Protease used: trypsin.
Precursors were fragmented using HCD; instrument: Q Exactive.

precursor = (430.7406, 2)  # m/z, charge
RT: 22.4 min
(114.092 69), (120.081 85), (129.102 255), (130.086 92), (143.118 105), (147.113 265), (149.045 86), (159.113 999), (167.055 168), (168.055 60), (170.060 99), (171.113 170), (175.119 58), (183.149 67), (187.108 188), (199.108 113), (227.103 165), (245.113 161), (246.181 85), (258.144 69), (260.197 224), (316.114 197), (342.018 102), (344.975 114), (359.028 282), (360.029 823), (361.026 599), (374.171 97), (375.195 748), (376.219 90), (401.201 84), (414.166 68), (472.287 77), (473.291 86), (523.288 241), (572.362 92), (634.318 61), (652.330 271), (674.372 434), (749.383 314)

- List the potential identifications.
  SVAEDLVK
ID confidence: high, 90%

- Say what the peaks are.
  129.102 is y1-H2O | 130.086 is y1-NH3 | 147.113 is y1 | 159.113 is a2 | 187.108 is b2 | 246.181 is y2 | 258.144 is b3 | 316.114 is internal AED | 674.372 is y6